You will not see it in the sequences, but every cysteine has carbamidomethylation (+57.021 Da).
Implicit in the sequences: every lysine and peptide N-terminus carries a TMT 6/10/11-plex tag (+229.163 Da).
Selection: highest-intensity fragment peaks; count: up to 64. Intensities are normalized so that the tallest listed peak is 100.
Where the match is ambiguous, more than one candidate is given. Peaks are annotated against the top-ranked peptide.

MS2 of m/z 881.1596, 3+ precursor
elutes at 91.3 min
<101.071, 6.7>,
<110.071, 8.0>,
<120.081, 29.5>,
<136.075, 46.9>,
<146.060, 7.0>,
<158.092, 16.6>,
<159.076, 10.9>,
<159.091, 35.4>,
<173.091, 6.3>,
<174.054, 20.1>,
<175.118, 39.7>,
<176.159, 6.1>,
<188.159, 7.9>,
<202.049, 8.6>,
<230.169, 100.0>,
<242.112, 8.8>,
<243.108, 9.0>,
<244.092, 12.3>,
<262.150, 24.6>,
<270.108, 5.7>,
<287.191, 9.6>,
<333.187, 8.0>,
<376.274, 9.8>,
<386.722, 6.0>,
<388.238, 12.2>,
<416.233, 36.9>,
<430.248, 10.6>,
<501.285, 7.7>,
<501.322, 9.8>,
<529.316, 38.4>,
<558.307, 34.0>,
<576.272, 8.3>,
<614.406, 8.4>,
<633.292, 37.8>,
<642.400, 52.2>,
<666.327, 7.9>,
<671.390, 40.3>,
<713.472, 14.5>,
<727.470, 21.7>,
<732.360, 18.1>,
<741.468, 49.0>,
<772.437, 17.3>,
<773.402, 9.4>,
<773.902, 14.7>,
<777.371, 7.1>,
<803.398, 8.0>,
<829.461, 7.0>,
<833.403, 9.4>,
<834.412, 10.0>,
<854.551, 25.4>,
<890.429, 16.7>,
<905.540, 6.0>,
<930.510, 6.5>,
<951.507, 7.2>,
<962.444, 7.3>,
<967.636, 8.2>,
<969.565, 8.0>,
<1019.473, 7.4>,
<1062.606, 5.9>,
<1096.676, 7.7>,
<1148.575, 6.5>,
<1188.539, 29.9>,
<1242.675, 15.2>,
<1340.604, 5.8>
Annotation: 175.118 (y1 +R), 333.187 (y3 +SA), 833.403 (y6 +QWW), 962.444 (y7 +E), 1188.539 (y9 +PE), 773.402 (y10²⁺ +K), 287.191 (b1 +G), 416.233 (b2 +E), 529.316 (b3 +L), 642.400 (b4 +L), 741.468 (b5 +V), 854.551 (b6 +I), 967.636 (b7 +I), 1096.676 (b8 +E), 727.470 (b9²⁺ +K), 158.092 (y1-NH3), 388.238 (a2), 501.322 (a3), 614.406 (a4), 713.472 (a5), 101.071 (imm Q), 159.091 (imm W), 230.169 (cleaved tag), 773.902 (y10²⁺ iso1), 834.412 (y6 iso1)
Sequence: GELLVIIEKPEEQWWSAR, probability 99%
Modified residues: only the fixed ones
Elemental formula: C117[13C]8H195N27[15N]2O33
Mass error: -4.2 ppm
Backbone bonds with an ion: 13 of 17
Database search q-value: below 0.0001
Source protein: Crk-like protein (Crkl, P47941)
Species: Mus musculus
Precursor neutral mass: 2640.457 Da
Residues whose order the peaks leave open: P10-E11, Q13-W15, S16-A17

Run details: Sample species: Mus musculus. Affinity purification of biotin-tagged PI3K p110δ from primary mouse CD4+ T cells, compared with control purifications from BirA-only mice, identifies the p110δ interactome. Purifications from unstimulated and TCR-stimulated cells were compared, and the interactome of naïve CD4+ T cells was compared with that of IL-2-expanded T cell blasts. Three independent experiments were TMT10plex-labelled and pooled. Conditions of this sample: material: CD4+ T cell blasts; extract: streptavidin affinity purification; mixed: p110δ-AviTag vs control pull-down, unstimulated vs TCR-stimulated. Proteins were cut into peptides with trypsin. These are HCD spectra acquired on Q Exactive Plus.